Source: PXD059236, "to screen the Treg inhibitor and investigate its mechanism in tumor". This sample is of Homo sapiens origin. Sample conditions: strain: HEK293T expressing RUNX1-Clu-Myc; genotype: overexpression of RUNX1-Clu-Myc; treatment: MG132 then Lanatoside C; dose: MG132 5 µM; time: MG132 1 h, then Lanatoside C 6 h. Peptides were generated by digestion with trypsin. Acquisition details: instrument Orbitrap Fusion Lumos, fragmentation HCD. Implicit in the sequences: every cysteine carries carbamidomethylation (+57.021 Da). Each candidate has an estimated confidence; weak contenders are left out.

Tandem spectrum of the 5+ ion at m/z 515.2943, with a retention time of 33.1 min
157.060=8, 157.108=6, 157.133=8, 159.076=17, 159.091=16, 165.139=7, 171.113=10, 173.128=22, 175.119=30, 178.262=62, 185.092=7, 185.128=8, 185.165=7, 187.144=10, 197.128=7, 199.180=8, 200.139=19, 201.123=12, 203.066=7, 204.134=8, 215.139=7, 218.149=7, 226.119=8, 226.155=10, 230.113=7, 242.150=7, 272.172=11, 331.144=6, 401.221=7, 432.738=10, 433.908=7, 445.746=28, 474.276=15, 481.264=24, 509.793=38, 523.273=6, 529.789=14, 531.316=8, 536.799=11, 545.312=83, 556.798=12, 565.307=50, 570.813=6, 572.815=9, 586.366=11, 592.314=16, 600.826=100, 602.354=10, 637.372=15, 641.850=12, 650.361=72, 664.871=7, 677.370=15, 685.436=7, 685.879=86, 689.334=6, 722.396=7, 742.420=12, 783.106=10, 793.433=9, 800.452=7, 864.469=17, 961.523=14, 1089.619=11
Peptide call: KPPARPSAAAAAIAVAAAEEERRLR
Reliability: 0.90
Modifications: none; Calculated monoisotopic mass: 2571.4358 Da; Precursor error: -0.2 ppm; Backbone bonds with an ion: 10 of 24; Taxon: Homo sapiens; Measured neutral mass: 2571.435 Da
Peak assignments: 157.108 y1-H2O, 157.133 int(AI-CO), 159.076 int(SA), 171.113 int(AV), 175.119 y1, 185.092 int(PS), 185.128 int(AI), 226.155 b2, 230.113 int(SAA), 242.150 int(AVA), 433.908 y11+++, 474.276 b10++, 509.793 b11++, 529.789 y8++, 536.799 b12-NH3++, 545.312 b12++, 556.798 y9-NH3++, 565.307 y9++, 592.314 y10-NH3++, 600.826 y10++, 637.372 b14++, 641.850 y11-NH3++, 650.361 y11++, 677.370 y12-NH3++, 685.879 y12++, 742.420 y13++, 783.106 y23+++, 1089.619 b12